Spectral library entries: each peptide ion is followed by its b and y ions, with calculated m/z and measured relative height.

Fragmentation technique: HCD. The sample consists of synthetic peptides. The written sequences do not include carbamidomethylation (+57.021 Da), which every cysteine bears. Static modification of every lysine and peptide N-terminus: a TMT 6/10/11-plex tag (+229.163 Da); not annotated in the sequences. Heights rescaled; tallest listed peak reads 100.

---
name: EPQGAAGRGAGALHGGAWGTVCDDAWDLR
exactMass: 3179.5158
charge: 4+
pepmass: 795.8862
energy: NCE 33
mzs: [175.119,288.203,359.213,403.230,498.775,501.606,520.613,525.719,527.286,539.620,563.299,575.253,589.309,591.315,625.326,626.833,644.333,660.346,678.015,683.375,711.038,712.383,747.328,751.905,764.382,775.373,780.416,802.724,808.926,841.066,844.445,864.745,890.400,908.397,937.485,965.114,965.995,1050.431,1066.053,1149.499,1250.547,1307.568,1365.744,1493.648,1564.685,1678.728]
intensities: [12.0,57.0,14.0,6.0,5.0,16.0,28.0,3.0,1.0,79.0,100.0,1.0,7.0,1.0,19.0,21.0,47.0,19.0,24.0,65.0,7.0,3.0,2.0,27.0,4.0,13.0,8.0,7.0,11.0,8.0,23.0,4.0,9.0,2.0,4.0,7.0,2.0,29.0,2.0,12.0,8.0,21.0,1.0,7.0,2.0,2.0]
ann: ["y1","y2","b1","y3","b8++","b14+++","b15+++","y8++","b9++","b16+++","b17+++","y9++","y4","b11++","b18+++","b12++","b19+++","y5","b20+++","b13++","b21+++","b5","y12++","b14++","b22+++","y6","b15++","b23+++","b16++","b24+++","b17++","b25+++","y7","y16++","b18++","b27+++","b19++","y8","b21++","y9","y10","y11","b13","y12","y13","y15"]

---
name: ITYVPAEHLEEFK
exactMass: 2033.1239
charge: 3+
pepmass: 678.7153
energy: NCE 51
mzs: [343.254,376.276,444.302,523.344,607.365,652.387,706.434,781.429,803.486,874.524,894.513,1003.566]
intensities: [58.0,24.0,100.0,15.0,98.0,7.0,57.0,8.0,2.0,5.0,3.0,2.0]
ann: ["b1","y1","b2","y2","b3","y3","b4","y4","b5","b6","y5","b7"]

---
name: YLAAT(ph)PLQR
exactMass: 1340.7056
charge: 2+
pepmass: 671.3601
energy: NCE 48
mzs: [175.119,303.178,393.234,416.262,506.318,513.314,577.355,648.392]
intensities: [99.0,20.0,100.0,3.0,74.0,51.0,68.0,26.0]
ann: ["y1","y2","b1","y3","b2","y4","b3","b4"]

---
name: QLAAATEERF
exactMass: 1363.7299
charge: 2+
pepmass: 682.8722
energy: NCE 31
mzs: [166.086,322.187,358.229,451.230,471.313,542.350,580.273,600.333,613.387,681.320,684.424,752.357,785.472,823.394,894.432,914.514,1007.516,1043.557]
intensities: [4.0,43.0,87.0,100.0,48.0,51.0,5.0,71.0,40.0,8.0,47.0,13.0,25.0,22.0,31.0,54.0,45.0,20.0]
ann: ["y1","y2","b1","y3","b2","b3","y4","b9++","b4","y5","b5","y6","b6","y7","y8","b7","y9","b8"]

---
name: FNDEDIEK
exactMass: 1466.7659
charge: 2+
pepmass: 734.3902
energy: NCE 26
mzs: [376.276,377.239,491.282,505.318,606.308,618.402,733.429,850.378,862.472,963.462,977.499,1091.542,1092.505]
intensities: [50.0,24.0,12.0,22.0,100.0,91.0,21.0,100.0,83.0,17.0,14.0,31.0,44.0]
ann: ["y1","b1","b2","y2","b3","y3","y4","b5","y5","b6","y6","y7","b7"]

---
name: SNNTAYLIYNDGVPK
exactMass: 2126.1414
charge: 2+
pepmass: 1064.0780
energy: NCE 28
mzs: [317.202,376.276,431.245,473.328,545.288,572.397,629.418,646.336,717.373,744.445,858.488,880.436,993.520,1021.552,1106.604,1134.636,1247.720,1269.668,1410.783,1498.738,1654.827]
intensities: [3.0,3.0,3.0,100.0,4.0,2.0,31.0,6.0,9.0,3.0,4.0,10.0,11.0,8.0,10.0,3.0,2.0,2.0,1.0,4.0,3.0]
ann: ["b1","y1","b2","y2","b3","y3","y4","b4","b5","y5","y6","b6","b7","y7","b8","y8","y9","b9","y10","b11","b13"]

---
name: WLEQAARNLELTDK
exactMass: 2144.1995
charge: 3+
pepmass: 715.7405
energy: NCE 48
mzs: [376.276,416.250,474.284,491.303,529.334,542.809,592.350,599.830,609.356,656.372,658.376,680.393,705.434,720.893,744.423,786.435,834.477,857.472,885.473,928.509,947.561,1061.604]
intensities: [100.0,65.0,1.0,19.0,34.0,5.0,22.0,2.0,2.0,2.0,37.0,1.0,11.0,3.0,2.0,29.0,5.0,16.0,4.0,7.0,3.0,2.0]
ann: ["y1","b1","y6++","y2","b2","b7++","y3","b8++","y8++","b9++","b3","y10++","y4","b10++","y11++","b4","y5","b5","b13++","b6","y6","y7"]

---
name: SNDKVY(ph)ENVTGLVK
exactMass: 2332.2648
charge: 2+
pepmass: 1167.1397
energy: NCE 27
mzs: [317.202,376.276,431.245,475.344,546.272,588.428,645.450,746.497,845.566,873.429,894.507,903.530,929.971,959.609,979.505,1002.598,1009.042,1245.628,1331.681,1430.749,1587.782,1788.007,1958.004]
intensities: [4.0,100.0,7.0,31.0,82.0,9.0,27.0,24.0,8.0,2.0,65.0,10.0,11.0,12.0,29.0,14.0,9.0,3.0,6.0,3.0,3.0,7.0,3.0]
ann: ["b1","y1","b2","y2","b3","y3","y4","y5","y6","b11++","y11++","b4","b12++","y7","b13++","b5","y13++","b6","y9","y10","b9","y11","b13"]